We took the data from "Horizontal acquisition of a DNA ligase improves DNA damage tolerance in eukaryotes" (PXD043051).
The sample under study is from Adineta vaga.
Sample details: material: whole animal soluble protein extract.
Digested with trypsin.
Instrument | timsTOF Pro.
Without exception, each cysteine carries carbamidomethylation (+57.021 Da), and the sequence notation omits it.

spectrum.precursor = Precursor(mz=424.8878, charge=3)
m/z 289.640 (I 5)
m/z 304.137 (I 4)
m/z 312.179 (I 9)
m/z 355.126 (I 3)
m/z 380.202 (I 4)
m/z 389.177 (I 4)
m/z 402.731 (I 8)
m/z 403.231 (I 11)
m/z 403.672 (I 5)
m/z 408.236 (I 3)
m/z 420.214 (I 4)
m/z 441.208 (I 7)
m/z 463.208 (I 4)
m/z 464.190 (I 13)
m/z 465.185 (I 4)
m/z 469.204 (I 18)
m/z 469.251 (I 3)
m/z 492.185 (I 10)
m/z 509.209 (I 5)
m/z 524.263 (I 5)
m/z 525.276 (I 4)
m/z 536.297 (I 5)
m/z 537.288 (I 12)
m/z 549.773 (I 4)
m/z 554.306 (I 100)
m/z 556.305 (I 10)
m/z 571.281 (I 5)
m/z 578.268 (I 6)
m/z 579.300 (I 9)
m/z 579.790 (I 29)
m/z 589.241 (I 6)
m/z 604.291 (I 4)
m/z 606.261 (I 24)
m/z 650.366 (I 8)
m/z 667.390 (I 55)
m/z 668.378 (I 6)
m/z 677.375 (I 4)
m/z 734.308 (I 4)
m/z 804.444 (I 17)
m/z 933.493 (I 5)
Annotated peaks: 312.179 (y2), 554.306 (y4), 667.390 (y5), 804.444 (y6), 402.731 (y6^2+), 933.493 (y7), 524.263 (y8^2+), 469.204 (b4), 606.261 (b5), 549.773 (b9^2+), 408.236 (y3-NH3), 536.297 (y4-H2O), 650.366 (y5-NH3), 579.300 (y9-H2O^2+), 579.790 (y9-NH3^2+), 589.241 (b5-NH3), 441.208 (a4), 578.268 (a5), 509.209 (internal-QNEH)
Peptide matches: {"PQNEHIELHR": 0.99}
Modifications: none; Precursor mass error: +3.5 ppm; Intensity explained: 72%; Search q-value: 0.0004; Precursor neutral mass: 1271.642 Da